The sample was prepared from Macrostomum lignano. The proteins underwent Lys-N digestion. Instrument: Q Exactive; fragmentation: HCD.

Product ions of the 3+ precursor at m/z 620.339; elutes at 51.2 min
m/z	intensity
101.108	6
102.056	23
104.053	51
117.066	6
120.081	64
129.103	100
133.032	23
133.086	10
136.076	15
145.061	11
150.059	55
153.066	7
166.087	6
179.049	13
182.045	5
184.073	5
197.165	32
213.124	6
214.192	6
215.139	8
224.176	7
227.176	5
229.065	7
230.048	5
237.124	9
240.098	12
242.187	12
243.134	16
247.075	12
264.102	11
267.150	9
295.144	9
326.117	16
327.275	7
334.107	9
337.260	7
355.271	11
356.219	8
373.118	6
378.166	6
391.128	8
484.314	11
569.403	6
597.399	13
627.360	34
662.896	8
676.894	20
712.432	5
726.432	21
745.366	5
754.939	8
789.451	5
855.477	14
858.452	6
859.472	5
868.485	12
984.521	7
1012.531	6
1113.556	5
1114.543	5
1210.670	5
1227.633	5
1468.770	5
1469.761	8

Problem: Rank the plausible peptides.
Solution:
- KILELEEELRVVGSNM (99%)

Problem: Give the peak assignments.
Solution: a1 at 101.108 | Imm-E at 102.056 | Imm-M at 104.053 | GS-28 internal at 117.066 | GS internal at 145.061 | y1 at 150.059 | a2 at 214.192 | LE-28 internal at 215.139 | b2-18 at 224.176 | IL internal at 227.176 | b2 at 242.187 | LE internal at 243.134 | y2-17 at 247.075 | y2 at 264.102 | a3 at 327.275 | y3-17 at 334.107 | b3-18 at 337.260 | b3 at 355.271 | ILE internal at 356.219 | y4-17 at 391.128 | b4 at 484.314 | a5 at 569.403 | b5 at 597.399 | b10(2+) at 627.360 | b11(2+) at 676.894 | y7-17 at 745.366 | b13(2+) at 754.939 | b14-18(2+) at 789.451 | b7 at 855.477 | y8-17 at 858.452 | b8 at 984.521

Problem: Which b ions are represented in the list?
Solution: b2, b3, b4, b5, b7, b8, b10, b11 and b13.

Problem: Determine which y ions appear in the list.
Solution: y1 and y2.